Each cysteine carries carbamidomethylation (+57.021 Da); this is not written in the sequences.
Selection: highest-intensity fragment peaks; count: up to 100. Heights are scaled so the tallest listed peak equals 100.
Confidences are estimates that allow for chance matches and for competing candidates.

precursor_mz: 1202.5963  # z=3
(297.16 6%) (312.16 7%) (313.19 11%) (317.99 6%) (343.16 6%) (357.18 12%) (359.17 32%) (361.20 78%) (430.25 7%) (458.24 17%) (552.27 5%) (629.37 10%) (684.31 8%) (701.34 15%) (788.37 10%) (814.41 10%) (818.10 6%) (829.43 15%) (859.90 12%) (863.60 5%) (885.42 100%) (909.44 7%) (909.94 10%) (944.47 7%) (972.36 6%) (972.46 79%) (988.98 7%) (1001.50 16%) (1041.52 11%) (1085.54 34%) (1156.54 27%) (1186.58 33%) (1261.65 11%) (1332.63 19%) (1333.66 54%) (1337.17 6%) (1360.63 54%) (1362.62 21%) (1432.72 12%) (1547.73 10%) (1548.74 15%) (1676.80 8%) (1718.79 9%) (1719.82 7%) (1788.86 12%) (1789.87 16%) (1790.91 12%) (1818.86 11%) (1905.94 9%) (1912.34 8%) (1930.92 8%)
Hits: {"AQLLCSRPDDGFPFNVLQDVFTLSPSPQDWR": "99%"}
Mods: only the fixed ones
Calculated mass: 3604.7409 Da
Explained intensity: 82%
Cleavages seen: 19 of 30
Measured neutral mass: 3604.767 Da
Interpreted peaks:
313.19 b3
343.16 int(QDV)
357.18 int(LQD)
359.17 int(PFN)
361.20 y2
458.24 int(PFNV)
684.31 y5-NH3
701.34 y5
788.37 y6
829.43 b7
859.90 b15++
885.42 y7
909.44 b16++
909.94 b16++ isotope
944.47 y16++
972.46 y8
1001.50 y17++
1041.52 b9
1085.54 y9
1156.54 b10
1186.58 y10
1332.63 a12
1333.66 y11
1360.63 b12
1432.72 y12
1547.73 y13
1548.74 y13 isotope
1718.79 b15
1788.86 y15
1789.87 y15 isotope
1930.92 b17

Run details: In terms of species, the sample is from Homo sapiens. Sample conditions: strain: MDA-MB-231; material: conditioned medium (secretome); health: breast cancer; time: 48 h conditioning. Digestion of the proteins employed trypsin. Instrument used: Q Exactive HF.